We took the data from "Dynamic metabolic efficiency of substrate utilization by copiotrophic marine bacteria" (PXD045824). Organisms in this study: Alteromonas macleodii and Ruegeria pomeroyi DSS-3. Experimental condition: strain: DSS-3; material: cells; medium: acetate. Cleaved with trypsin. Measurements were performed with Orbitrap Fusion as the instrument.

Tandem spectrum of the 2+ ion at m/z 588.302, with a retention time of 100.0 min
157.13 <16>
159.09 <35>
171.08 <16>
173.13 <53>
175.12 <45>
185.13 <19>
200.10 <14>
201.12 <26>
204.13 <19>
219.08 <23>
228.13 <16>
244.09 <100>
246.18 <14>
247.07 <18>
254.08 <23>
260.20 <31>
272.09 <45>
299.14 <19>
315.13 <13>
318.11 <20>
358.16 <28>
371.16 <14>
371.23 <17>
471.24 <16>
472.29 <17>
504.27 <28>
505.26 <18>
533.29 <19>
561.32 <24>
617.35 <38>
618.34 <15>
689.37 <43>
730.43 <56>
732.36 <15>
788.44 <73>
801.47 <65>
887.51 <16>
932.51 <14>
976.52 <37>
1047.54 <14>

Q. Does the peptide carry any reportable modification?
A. Nope.

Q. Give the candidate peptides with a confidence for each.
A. GADMALLDEIK
Estimated confidence: 99%
Competing matches: none close

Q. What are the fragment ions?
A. y2 (260.20), y4 (504.27), y5 (617.35), y6 (730.43), y7 (801.47), y8 (932.51), y9 (1047.54), b3 (244.09), y3-H2O (371.23), internal-ADM (318.11), internal-LDE (358.16), internal-LLDE (471.24)

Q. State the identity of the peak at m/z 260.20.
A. What appears at m/z 260.20 is y2, namely the last 2 residues (IK), charge 1+.

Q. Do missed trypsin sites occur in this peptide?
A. No missed cleavages.

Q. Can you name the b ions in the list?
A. b3.

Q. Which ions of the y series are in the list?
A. y2, y4, y5, y6, y7, y8 and y9.